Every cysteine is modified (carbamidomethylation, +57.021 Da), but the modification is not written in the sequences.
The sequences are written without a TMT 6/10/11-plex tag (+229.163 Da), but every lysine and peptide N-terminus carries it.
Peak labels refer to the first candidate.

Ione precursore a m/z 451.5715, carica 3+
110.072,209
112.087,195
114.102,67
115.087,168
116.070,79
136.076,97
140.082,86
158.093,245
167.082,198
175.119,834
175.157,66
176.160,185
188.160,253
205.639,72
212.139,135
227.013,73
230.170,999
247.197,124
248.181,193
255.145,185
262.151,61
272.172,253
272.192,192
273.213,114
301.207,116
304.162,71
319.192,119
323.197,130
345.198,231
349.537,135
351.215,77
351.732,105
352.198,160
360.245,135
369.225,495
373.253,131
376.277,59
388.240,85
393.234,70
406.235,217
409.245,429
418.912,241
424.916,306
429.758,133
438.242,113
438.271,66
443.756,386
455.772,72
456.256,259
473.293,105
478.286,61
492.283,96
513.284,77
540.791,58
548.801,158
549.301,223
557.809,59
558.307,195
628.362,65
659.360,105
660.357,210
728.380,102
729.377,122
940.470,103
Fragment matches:
112.087: R-NH3 immonium
158.093: y1-NH3
175.119: y1
230.170: intact tag
255.145: y2-NH3
272.172: y2
345.198: b1
351.215: y3-H2O
351.732: b2++
352.198: y3-NH3
369.225: y3
409.245: b3++
418.912: p-H3PO4+++
438.242: y4-H3PO4
443.756: b4-H3PO4++
455.772: y6-H3PO4++
492.283: b5-H3PO4++
Possible sequences:
  DKDS[Phospho]PPR (confidence 99%)
Elemental formula: C49[13C]8H96N13[15N]2O20P
Calculated mass: 1351.6903 Da
Error: +1.8 ppm
Cleavages seen: 6 of 6
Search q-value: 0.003
Protein's organism: Homo sapiens
Neutral mass: 1351.693 Da
Residues the ladder does not order: none

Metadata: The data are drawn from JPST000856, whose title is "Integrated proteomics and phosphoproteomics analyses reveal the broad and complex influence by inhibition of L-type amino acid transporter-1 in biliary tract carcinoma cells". The sample comes from Homo sapiens. Protease: trypsin. Source instrument: Q Exactive.